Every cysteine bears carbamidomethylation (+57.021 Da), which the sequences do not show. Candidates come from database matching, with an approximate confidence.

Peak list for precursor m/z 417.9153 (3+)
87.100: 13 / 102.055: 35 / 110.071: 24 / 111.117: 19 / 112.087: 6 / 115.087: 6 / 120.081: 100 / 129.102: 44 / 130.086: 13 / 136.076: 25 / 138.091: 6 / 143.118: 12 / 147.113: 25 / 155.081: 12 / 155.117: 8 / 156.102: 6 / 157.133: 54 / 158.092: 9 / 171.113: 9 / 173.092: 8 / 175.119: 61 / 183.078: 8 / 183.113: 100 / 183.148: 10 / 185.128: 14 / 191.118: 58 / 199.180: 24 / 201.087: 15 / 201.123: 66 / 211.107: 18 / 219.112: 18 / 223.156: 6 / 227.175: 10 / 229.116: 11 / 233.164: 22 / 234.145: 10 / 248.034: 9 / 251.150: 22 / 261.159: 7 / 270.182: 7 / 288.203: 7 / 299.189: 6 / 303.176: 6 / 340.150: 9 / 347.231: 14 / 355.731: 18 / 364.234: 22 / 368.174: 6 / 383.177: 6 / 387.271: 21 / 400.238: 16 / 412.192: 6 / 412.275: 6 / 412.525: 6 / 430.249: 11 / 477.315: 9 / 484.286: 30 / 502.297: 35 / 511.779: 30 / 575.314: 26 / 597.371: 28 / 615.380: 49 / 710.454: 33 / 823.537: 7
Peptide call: EVEAILLHLSK
Posterior probability: 99%
PTMs: none
Error: +0.5 ppm
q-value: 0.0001
Measured neutral mass: 1250.724 Da
Fragment assignments: y1 = 147.113 | y2 = 234.145 | y3 = 347.231 | y4 = 484.286 | y5 = 597.371 | y5^2 = 299.189 | y6 = 710.454 | y6^2 = 355.731 | y7 = 823.537 | y7^2 = 412.275 | b2 = 229.116 | y1-H2O = 129.102 | y1-NH3 = 130.086 | b2-H2O = 211.107 | b3-H2O = 340.150 | a1 = 102.055 | a2 = 201.123 | int. LLH = 364.234 | int. ILLH = 477.315 | imm. H = 110.071

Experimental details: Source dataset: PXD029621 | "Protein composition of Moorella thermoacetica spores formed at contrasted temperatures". This one is from Moorella thermoacetica ATCC 39073. The sample: strain: ATCC 39073; material: spores; treatment: sporulation at 55 °C; medium: meat liver agar; extract: total spore protein extract. The proteins were cleaved with trypsin. Spectra were acquired by HCD fragmentation; the instrument was Exactive Plus.